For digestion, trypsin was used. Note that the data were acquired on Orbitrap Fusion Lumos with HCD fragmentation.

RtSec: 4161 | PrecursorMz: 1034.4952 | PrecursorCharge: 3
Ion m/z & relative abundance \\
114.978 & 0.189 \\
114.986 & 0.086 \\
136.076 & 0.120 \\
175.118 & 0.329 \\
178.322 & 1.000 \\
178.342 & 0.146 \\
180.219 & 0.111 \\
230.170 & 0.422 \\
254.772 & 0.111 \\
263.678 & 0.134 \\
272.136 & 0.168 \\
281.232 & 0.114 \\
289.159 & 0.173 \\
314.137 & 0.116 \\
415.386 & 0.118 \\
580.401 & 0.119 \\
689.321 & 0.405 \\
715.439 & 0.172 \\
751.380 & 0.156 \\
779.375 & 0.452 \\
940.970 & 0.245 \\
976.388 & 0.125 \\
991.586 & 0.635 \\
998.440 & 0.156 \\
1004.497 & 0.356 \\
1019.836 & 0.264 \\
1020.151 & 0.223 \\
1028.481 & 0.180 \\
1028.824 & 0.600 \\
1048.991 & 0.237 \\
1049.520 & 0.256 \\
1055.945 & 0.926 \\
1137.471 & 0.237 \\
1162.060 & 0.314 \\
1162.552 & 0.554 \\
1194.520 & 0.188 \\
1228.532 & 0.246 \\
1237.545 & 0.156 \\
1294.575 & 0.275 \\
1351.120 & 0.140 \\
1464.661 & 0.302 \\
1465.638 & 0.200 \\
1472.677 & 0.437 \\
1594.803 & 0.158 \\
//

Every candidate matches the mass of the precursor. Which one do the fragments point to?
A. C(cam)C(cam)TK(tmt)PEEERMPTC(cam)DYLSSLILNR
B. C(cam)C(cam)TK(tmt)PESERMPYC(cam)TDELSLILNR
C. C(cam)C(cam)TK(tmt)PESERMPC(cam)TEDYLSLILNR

C, which is C(cam)C(cam)TK(tmt)PESERMPC(cam)TEDYLSLILNR. Matching the b and y ions to the spectrum gives 7 for A, 10 for B and 13 for C.

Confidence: 0.99
Annotated peaks: {"Imm-Y": 136.076, "y(1)": 175.118, "cleaved tag": 230.170, "y(2)-NH3": 272.136, "y(2)": 289.159, "b(9)^2": 689.321, "y(6)": 715.439, "a(4)": 751.380, "b(4)": 779.375, "y(15)^2": 940.970, "y(8)": 991.586, "b(14)^2": 998.440, "prec-H2O^3": 1028.481, "prec-NH3^3": 1028.824, "y(17)^2": 1048.991, "b(15)^2": 1055.945, "b(16)^2": 1137.471, "y(19)^2": 1162.060, "y(19)^2 13C": 1162.552, "b(18)-H2O^2": 1228.532, "b(18)^2": 1237.545}